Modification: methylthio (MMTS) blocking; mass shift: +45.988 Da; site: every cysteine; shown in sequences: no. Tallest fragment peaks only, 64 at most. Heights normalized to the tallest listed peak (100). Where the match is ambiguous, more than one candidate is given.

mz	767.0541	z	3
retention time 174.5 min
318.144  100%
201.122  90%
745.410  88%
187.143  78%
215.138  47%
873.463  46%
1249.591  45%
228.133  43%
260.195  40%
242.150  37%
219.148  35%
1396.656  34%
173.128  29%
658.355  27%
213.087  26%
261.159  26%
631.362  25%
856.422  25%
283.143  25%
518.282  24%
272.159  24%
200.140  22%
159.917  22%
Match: TSFVGALVQFCNLQNLEEIK
Match confidence: highly likely
Runners-up: none
Formula: C102H163N25O31S2 | Calculated monoisotopic mass: 2298.1388 Da | Mass error: +0.7 ppm | Intensity explained: 56% | Cleavages seen: 7 of 19 | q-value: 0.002 | Observed mass: 2298.140 Da
Fragment ions: y2 at 260.195; y4 at 518.282; y5 at 631.362; y6 at 745.410; y7 at 873.463; y10 at 1249.591; y11 at 1396.656; b3-H2O at 318.144; b7-H2O at 658.355; int. VQ-CO at 200.140; int. VQ at 228.133; int. LQ at 242.150

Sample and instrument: Species: Saccharomyces cerevisiae. Sample conditions: material: whole cell lysate, affinity pulldown eluate; medium: YPD; time: mid-exponential phase. Enzyme: trypsin. Note that the instrument was Q Exactive.